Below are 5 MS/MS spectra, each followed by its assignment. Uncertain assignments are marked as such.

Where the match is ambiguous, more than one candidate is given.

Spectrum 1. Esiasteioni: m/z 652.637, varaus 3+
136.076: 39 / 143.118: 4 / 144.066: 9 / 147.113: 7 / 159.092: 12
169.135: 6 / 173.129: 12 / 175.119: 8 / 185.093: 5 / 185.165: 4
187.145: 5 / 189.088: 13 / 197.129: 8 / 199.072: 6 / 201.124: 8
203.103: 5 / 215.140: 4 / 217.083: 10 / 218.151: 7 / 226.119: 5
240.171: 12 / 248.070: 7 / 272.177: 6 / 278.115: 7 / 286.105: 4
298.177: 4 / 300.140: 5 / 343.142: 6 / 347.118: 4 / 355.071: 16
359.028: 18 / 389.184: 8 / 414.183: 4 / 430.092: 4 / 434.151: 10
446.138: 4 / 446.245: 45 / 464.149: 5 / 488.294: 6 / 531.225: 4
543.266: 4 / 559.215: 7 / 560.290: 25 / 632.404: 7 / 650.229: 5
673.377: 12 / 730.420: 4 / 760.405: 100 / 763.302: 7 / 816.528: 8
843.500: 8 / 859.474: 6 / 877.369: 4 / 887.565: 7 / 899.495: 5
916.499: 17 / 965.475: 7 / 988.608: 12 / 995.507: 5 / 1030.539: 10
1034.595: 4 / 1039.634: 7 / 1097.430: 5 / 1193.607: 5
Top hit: DTSC(cam)WIYNGVSINPMAK
Posterior probability: 99%
Modifications: carbamidomethylation on C4; Calculated monoisotopic mass: 1954.8917 Da; Backbone bonds with an ion: 13 of 16; Precursor neutral mass: 1954.889 Da
Interpreted peaks:
136.076: 39 "Y immonium" / 143.118: 4 "?" / 144.066: 9 "?" / 147.113: 7 "y1" / 159.092: 12 "W immonium"
169.135: 6 "?" / 173.129: 12 "?" / 175.119: 8 "?" / 185.093: 5 "?" / 185.165: 4 "?"
187.145: 5 "?" / 189.088: 13 "a2" / 197.129: 8 "?" / 199.072: 6 "b2-H2O" / 201.124: 8 "y2-NH3"
203.103: 5 "?" / 215.140: 4 "?" / 217.083: 10 "b2" / 218.151: 7 "y2" / 226.119: 5 "?"
240.171: 12 "?" / 248.070: 7 "int SC(cam)" / 272.177: 6 "?" / 278.115: 7 "int YN" / 286.105: 4 "b3-H2O"
298.177: 4 "?" / 300.140: 5 "int PMA" / 343.142: 6 "int NPM" / 347.118: 4 "int C(cam)W" / 355.071: 16 "?"
359.028: 18 "?" / 389.184: 8 "?" / 414.183: 4 "int NPMA" / 430.092: 4 "?" / 434.151: 10 "int SC(cam)W"
446.138: 4 "b4-H2O" / 446.245: 45 "y4" / 464.149: 5 "b4" / 488.294: 6 "?" / 531.225: 4 "?"
543.266: 4 "y5-NH3" / 559.215: 7 "?" / 560.290: 25 "y5" / 632.404: 7 "?" / 650.229: 5 "b5"
673.377: 12 "y6" / 730.420: 4 "?" / 760.405: 100 "y7" / 763.302: 7 "b6" / 816.528: 8 "?"
843.500: 8 "?" / 859.474: 6 "y8" / 877.369: 4 "?" / 887.565: 7 "?" / 899.495: 5 "?"
916.499: 17 "y9" / 965.475: 7 "?" / 988.608: 12 "?" / 995.507: 5 "?" / 1030.539: 10 "y10"
1034.595: 4 "?" / 1039.634: 7 "?" / 1097.430: 5 "b9" / 1193.607: 5 "y11"

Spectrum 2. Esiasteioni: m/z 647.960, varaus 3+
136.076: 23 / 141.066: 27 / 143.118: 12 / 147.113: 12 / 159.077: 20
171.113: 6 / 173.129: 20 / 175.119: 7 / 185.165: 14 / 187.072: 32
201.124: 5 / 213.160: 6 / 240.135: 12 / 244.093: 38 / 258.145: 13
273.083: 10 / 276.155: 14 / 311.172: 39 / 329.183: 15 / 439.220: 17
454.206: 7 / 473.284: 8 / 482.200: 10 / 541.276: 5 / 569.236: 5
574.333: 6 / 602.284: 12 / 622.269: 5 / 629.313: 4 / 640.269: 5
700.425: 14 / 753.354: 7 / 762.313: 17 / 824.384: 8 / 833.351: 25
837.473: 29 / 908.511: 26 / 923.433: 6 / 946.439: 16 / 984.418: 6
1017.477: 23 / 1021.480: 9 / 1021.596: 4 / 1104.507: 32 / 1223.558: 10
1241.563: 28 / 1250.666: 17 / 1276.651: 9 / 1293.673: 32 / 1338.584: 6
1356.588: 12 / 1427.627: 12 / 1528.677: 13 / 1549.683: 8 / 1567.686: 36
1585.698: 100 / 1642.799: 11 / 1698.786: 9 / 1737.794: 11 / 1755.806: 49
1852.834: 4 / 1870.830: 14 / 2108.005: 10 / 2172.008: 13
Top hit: ADGLGTADHSAIAC(cam)YYEK
Posterior probability: 50%
Competing matches: ADGLGTADHSALAC(cam)YYEK (50%)
Precursor neutral mass: 1940.858 Da
Interpreted peaks for the first candidate:
136.076: 23 "Y immonium" / 141.066: 27 "?" / 143.118: 12 "int GL-CO" / 147.113: 12 "y1" / 159.077: 20 "a2"
171.113: 6 "int GL" / 173.129: 20 "?" / 175.119: 7 "?" / 185.165: 14 "?" / 187.072: 32 "b2"
201.124: 5 "?" / 213.160: 6 "?" / 240.135: 12 "?" / 244.093: 38 "b3" / 258.145: 13 "y2-H2O"
273.083: 10 "?" / 276.155: 14 "y2" / 311.172: 39 "?" / 329.183: 15 "int GLGT" / 439.220: 17 "y3"
454.206: 7 "?" / 473.284: 8 "?" / 482.200: 10 "?" / 541.276: 5 "?" / 569.236: 5 "?"
574.333: 6 "?" / 602.284: 12 "y4" / 622.269: 5 "?" / 629.313: 4 "?" / 640.269: 5 "?"
700.425: 14 "?" / 753.354: 7 "?" / 762.313: 17 "y5" / 824.384: 8 "?" / 833.351: 25 "y6"
837.473: 29 "?" / 908.511: 26 "?" / 923.433: 6 "?" / 946.439: 16 "y7" / 984.418: 6 "?"
1017.477: 23 "y8" / 1021.480: 9 "?" / 1021.596: 4 "?" / 1104.507: 32 "y9" / 1223.558: 10 "y10-H2O"
1241.563: 28 "y10" / 1250.666: 17 "?" / 1276.651: 9 "?" / 1293.673: 32 "?" / 1338.584: 6 "y11-H2O"
1356.588: 12 "y11" / 1427.627: 12 "y12" / 1528.677: 13 "y13" / 1549.683: 8 "?" / 1567.686: 36 "y14-H2O"
1585.698: 100 "y14" / 1642.799: 11 "?" / 1698.786: 9 "y15" / 1737.794: 11 "y16-H2O" / 1755.806: 49 "y16"
1852.834: 4 "y17-H2O" / 1870.830: 14 "y17" / 2108.005: 10 "?" / 2172.008: 13 "?"

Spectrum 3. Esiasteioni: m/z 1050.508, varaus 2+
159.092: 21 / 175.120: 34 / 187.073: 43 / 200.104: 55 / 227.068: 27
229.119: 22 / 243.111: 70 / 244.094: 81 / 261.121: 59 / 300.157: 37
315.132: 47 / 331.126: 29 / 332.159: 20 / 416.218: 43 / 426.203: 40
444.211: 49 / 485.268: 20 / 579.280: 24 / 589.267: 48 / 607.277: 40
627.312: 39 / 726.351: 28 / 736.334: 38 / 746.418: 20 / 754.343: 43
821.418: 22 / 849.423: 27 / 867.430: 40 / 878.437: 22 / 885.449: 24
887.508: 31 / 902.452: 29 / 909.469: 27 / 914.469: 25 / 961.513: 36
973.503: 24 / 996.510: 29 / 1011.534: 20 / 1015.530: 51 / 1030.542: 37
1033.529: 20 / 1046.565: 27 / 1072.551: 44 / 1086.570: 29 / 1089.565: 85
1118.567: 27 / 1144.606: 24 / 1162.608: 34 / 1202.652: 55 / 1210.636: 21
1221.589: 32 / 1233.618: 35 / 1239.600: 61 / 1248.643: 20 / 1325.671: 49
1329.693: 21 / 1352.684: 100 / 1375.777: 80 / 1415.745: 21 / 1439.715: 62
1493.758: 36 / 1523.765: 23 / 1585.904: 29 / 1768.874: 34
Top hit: SGEGLYFIDKELSTLDAQN
Posterior probability: 99%
Modifications: none; Calculated monoisotopic mass: 2099.0059 Da; Backbone bonds with an ion: 11 of 18; Precursor neutral mass: 2099.001 Da
Interpreted peaks:
159.092: 21 "?" / 175.120: 34 "?" / 187.073: 43 "int GE" / 200.104: 55 "int AQ" / 227.068: 27 "?"
229.119: 22 "int ID" / 243.111: 70 "y2-H2O" / 244.094: 81 "y2-NH3" / 261.121: 59 "y2" / 300.157: 37 "int EGL"
315.132: 47 "y3-NH3" / 331.126: 29 "b4" / 332.159: 20 "y3" / 416.218: 43 "a5" / 426.203: 40 "b5-H2O"
444.211: 49 "b5" / 485.268: 20 "?" / 579.280: 24 "a6" / 589.267: 48 "b6-H2O" / 607.277: 40 "b6"
627.312: 39 "?" / 726.351: 28 "a7" / 736.334: 38 "b7-H2O" / 746.418: 20 "?" / 754.343: 43 "b7"
821.418: 22 "?" / 849.423: 27 "b8-H2O" / 867.430: 40 "b8" / 878.437: 22 "?" / 885.449: 24 "y15^2"
887.508: 31 "?" / 902.452: 29 "?" / 909.469: 27 "?" / 914.469: 25 "?" / 961.513: 36 "?"
973.503: 24 "?" / 996.510: 29 "?" / 1011.534: 20 "?" / 1015.530: 51 "?" / 1030.542: 37 "?"
1033.529: 20 "?" / 1046.565: 27 "?" / 1072.551: 44 "?" / 1086.570: 29 "?" / 1089.565: 85 "?"
1118.567: 27 "y10" / 1144.606: 24 "?" / 1162.608: 34 "?" / 1202.652: 55 "?" / 1210.636: 21 "?"
1221.589: 32 "b11-H2O" / 1233.618: 35 "?" / 1239.600: 61 "b11" / 1248.643: 20 "?" / 1325.671: 49 "?"
1329.693: 21 "?" / 1352.684: 100 "b12" / 1375.777: 80 "?" / 1415.745: 21 "?" / 1439.715: 62 "b13"
1493.758: 36 "y13" / 1523.765: 23 "?" / 1585.904: 29 "?" / 1768.874: 34 "b16"

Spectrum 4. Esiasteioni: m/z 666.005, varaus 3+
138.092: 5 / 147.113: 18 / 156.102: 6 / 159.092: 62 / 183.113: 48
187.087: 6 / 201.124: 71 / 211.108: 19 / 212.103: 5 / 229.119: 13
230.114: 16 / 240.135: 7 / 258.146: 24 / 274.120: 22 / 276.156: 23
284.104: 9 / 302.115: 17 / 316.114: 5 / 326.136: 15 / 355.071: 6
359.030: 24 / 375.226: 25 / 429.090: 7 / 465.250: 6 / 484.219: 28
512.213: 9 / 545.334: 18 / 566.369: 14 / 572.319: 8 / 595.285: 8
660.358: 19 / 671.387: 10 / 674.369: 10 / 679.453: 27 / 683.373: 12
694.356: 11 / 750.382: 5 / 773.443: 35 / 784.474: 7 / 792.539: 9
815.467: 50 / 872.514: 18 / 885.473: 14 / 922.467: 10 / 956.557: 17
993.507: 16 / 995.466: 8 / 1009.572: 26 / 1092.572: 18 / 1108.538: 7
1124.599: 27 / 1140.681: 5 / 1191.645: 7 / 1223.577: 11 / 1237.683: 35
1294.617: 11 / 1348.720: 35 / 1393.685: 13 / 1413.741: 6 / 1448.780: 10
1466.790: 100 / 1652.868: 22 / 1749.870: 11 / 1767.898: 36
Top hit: EVDWTQLDHVIDAVVEK
Posterior probability: 99%
Modifications: none; Calculated monoisotopic mass: 1994.9949 Da; Backbone bonds with an ion: 14 of 16; Precursor neutral mass: 1994.993 Da
Interpreted peaks:
138.092: 5 "?" / 147.113: 18 "y1" / 156.102: 6 "?" / 159.092: 62 "W immonium" / 183.113: 48 "?"
187.087: 6 "?" / 201.124: 71 "a2" / 211.108: 19 "b2-H2O" / 212.103: 5 "int TQ-H2O" / 229.119: 13 "b2"
230.114: 16 "int TQ" / 240.135: 7 "?" / 258.146: 24 "y2-H2O" / 274.120: 22 "int DW-CO" / 276.156: 23 "y2"
284.104: 9 "?" / 302.115: 17 "int DW" / 316.114: 5 "?" / 326.136: 15 "b3-H2O" / 355.071: 6 "?"
359.030: 24 "?" / 375.226: 25 "y3" / 429.090: 7 "?" / 465.250: 6 "int LDHV" / 484.219: 28 "?"
512.213: 9 "b4-H2O" / 545.334: 18 "y5" / 566.369: 14 "?" / 572.319: 8 "?" / 595.285: 8 "?"
660.358: 19 "y6" / 671.387: 10 "?" / 674.369: 10 "y12-H2O^2" / 679.453: 27 "?" / 683.373: 12 "y12^2"
694.356: 11 "?" / 750.382: 5 "?" / 773.443: 35 "y7" / 784.474: 7 "?" / 792.539: 9 "?"
815.467: 50 "?" / 872.514: 18 "y8" / 885.473: 14 "?" / 922.467: 10 "?" / 956.557: 17 "?"
993.507: 16 "?" / 995.466: 8 "?" / 1009.572: 26 "y9" / 1092.572: 18 "?" / 1108.538: 7 "?"
1124.599: 27 "y10" / 1140.681: 5 "?" / 1191.645: 7 "?" / 1223.577: 11 "b10" / 1237.683: 35 "y11"
1294.617: 11 "?" / 1348.720: 35 "y12-NH3" / 1393.685: 13 "?" / 1413.741: 6 "?" / 1448.780: 10 "y13-H2O"
1466.790: 100 "y13" / 1652.868: 22 "y14" / 1749.870: 11 "?" / 1767.898: 36 "y15"

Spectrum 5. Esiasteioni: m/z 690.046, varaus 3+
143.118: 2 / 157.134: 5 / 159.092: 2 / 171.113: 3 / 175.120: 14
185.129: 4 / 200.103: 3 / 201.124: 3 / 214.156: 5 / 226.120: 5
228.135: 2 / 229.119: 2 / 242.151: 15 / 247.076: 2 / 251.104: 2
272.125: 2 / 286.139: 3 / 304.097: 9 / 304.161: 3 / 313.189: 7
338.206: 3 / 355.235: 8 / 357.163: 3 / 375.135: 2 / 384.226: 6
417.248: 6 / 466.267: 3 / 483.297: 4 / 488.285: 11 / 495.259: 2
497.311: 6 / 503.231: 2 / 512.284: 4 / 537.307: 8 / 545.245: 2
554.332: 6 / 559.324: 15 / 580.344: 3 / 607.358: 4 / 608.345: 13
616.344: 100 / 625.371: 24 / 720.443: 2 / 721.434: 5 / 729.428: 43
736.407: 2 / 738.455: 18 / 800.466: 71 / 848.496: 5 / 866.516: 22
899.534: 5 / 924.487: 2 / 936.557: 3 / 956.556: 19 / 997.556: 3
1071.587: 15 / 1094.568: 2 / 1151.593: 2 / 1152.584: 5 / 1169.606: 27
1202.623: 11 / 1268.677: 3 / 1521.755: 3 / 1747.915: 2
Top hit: QLIQAALQMDGVALGAALER
Posterior probability: 99%
Modifications: none; Calculated monoisotopic mass: 2067.1147 Da; Backbone bonds with an ion: 18 of 19; Precursor neutral mass: 2067.116 Da
Interpreted peaks:
143.118: 2 "int VA-CO" / 157.134: 5 "int AL-CO" / 159.092: 2 "?" / 171.113: 3 "int VA" / 175.120: 14 "y1"
185.129: 4 "int AL" / 200.103: 3 "int QA" / 201.124: 3 "?" / 214.156: 5 "a2" / 226.120: 5 "?"
228.135: 2 "int GVA" / 229.119: 2 "?" / 242.151: 15 "b2" / 247.076: 2 "int MD" / 251.104: 2 "?"
272.125: 2 "int DGV" / 286.139: 3 "?" / 304.097: 9 "int MDG" / 304.161: 3 "y2" / 313.189: 7 "int IQA"
338.206: 3 "b3-NH3" / 355.235: 8 "b3" / 357.163: 3 "?" / 375.135: 2 "int QMD" / 384.226: 6 "int IQAA"
417.248: 6 "y3" / 466.267: 3 "b4-NH3" / 483.297: 4 "b4" / 488.285: 11 "y4" / 495.259: 2 "?"
497.311: 6 "?" / 503.231: 2 "?" / 512.284: 4 "?" / 537.307: 8 "b5-NH3" / 545.245: 2 "?"
554.332: 6 "b5" / 559.324: 15 "y5" / 580.344: 3 "?" / 607.358: 4 "b6-H2O" / 608.345: 13 "b6-NH3"
616.344: 100 "y6" / 625.371: 24 "b6" / 720.443: 2 "b7-H2O" / 721.434: 5 "b7-NH3" / 729.428: 43 "y7"
736.407: 2 "?" / 738.455: 18 "b7" / 800.466: 71 "y8" / 848.496: 5 "b8-H2O" / 866.516: 22 "b8"
899.534: 5 "y9" / 924.487: 2 "?" / 936.557: 3 "?" / 956.556: 19 "y10" / 997.556: 3 "b9"
1071.587: 15 "y11" / 1094.568: 2 "b10-H2O" / 1151.593: 2 "b11-H2O" / 1152.584: 5 "b11-NH3" / 1169.606: 27 "b11"
1202.623: 11 "y12" / 1268.677: 3 "b12" / 1521.755: 3 "?" / 1747.915: 2 "?"

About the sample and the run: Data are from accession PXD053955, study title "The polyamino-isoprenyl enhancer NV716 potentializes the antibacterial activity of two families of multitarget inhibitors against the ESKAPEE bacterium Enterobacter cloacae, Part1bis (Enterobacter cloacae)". The biological source of the sample is Enterobacter cloacae. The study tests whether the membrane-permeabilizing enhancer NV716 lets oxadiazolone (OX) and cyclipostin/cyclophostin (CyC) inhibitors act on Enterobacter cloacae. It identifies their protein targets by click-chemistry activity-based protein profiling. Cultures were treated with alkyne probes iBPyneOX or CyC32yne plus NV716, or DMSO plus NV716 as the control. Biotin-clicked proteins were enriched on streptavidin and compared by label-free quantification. The protease used was trypsin. The peptides were measured on Q Exactive Plus. Where isotope peaks gave a fragment's charge, it was converted to its singly charged m/z.